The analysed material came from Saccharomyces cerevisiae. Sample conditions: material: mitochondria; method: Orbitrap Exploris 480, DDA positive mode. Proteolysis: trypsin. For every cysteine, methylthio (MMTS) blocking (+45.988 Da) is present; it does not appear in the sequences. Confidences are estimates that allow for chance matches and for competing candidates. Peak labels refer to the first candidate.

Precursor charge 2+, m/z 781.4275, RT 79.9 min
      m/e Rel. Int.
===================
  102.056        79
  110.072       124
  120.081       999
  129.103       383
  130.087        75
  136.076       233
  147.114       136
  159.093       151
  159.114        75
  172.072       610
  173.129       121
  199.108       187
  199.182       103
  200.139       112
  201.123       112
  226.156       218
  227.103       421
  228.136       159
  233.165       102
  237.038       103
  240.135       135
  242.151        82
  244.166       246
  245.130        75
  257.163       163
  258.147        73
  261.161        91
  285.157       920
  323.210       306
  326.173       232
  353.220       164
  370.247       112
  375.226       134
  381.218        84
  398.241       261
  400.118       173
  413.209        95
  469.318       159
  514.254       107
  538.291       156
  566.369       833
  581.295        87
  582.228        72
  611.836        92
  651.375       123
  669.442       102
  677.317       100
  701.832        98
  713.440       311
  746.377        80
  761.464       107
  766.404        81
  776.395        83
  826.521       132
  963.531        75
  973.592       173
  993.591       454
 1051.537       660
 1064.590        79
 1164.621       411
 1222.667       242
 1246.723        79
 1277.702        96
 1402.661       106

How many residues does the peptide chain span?
14 residues in total.

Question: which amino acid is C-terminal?
Lysine, i.e. K.

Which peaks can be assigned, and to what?
102.056 (immonium E), 129.103 (y1-H2O), 130.087 (y1-NH3), 136.076 (immonium Y), 147.114 (y1), 172.072 (b2), 257.163 (a3), 258.147 (y2-H2O), 285.157 (b3), 370.247 (a4), 375.226 (y3), 381.218 (b4-NH3), 398.241 (b4), 538.291 (y4), 651.375 (y5), 766.404 (y6), 1051.537 (y9), 1164.621 (y10), 1277.702 (y11)

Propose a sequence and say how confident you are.
GNLLIGDLDLYVEK, confident, 99%

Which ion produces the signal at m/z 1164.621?
Ion y10 is the peak at m/z 1164.621: the last 10 residues (IGDLDLYVEK), charge 1+.

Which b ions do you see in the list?
b2, b3 and b4.